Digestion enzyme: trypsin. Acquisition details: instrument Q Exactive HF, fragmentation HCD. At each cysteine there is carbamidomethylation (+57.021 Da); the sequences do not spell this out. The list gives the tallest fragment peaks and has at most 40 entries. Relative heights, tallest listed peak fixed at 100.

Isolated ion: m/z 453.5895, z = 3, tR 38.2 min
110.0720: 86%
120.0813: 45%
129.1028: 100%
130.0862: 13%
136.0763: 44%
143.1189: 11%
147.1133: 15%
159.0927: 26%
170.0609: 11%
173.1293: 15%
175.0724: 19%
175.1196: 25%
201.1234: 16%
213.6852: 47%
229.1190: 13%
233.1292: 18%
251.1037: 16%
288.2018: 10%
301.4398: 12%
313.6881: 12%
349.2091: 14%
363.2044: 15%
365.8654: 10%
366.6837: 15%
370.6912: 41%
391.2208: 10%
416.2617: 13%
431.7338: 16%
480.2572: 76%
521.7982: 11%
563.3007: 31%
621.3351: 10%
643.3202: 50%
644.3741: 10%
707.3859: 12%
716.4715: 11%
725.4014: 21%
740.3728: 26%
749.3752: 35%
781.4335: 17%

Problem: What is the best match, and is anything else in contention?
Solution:
1. VELHVHLDGAIR [secure, 99%]

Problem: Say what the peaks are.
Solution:
imm. H 110.0720
y1 175.1196
a2 201.1234
b2 229.1190
y2 288.2018
y6-H2O^2 313.6881
y7^2 391.2208
y4 416.2617
y6 644.3741
y7 781.4335

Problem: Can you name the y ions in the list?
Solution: y1, y2, y4, y6 and y7.

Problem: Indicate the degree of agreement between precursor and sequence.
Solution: Using the theoretical m/z of 453.5895, one obtains an error of 0.0 ppm.

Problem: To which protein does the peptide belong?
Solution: Adenosine deaminase (ada, Q6DG22), residues 12 to 23.